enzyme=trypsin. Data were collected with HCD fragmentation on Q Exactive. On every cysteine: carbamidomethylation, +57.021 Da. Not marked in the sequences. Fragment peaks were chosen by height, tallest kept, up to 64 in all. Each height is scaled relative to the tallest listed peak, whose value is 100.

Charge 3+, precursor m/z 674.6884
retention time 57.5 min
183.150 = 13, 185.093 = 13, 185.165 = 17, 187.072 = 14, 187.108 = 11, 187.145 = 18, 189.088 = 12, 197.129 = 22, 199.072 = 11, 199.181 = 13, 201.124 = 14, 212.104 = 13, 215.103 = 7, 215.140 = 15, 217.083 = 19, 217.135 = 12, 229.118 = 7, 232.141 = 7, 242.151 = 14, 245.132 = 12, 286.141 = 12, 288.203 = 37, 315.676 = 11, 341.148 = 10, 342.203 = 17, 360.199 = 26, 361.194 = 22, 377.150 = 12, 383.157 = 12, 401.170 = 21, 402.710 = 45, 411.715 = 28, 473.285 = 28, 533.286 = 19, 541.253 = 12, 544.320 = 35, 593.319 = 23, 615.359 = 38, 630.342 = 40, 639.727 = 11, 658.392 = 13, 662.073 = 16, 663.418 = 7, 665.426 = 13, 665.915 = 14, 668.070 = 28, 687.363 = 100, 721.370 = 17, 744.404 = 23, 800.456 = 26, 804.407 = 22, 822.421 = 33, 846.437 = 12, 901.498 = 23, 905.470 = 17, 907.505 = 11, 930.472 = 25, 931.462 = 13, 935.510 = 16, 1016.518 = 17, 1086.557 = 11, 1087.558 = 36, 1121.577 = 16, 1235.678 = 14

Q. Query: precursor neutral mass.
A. The calculation (m/z − 1.00728) × 3 returns 2021.043 Da.

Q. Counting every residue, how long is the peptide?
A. Length: 19 residues.

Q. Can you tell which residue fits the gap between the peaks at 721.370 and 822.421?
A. The peaks are 101.051 apart, matching threonine (T) with residue mass 101.048.

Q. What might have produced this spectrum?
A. RHGLEQTIADTLGPGGIMR (prob. 0.99)

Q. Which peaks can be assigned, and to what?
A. 533.286 is y5, 630.342 is y6, 315.676 is y6^2+, 687.363 is y7, 800.456 is y8, 901.498 is y9, 1016.518 is y10, 1087.558 is y11, 593.319 is b5, 721.370 is b6, 361.194 is b6^2+, 822.421 is b7, 411.715 is b7^2+, 935.510 is b8, 1121.577 is b10, 804.407 is b7-H2O, 402.710 is b7-H2O^2+, 212.104 is int(GPG)

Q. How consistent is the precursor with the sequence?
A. The theoretical m/z is 674.6898, which gives an error of -2.1 ppm.

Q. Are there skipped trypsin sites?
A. Cleavage was missed after R1, for a total of 1.

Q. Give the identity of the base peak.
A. The ion y7 gives the peak at m/z 687.363; it corresponds to the last 7 residues (GPGGIMR), charge 1+.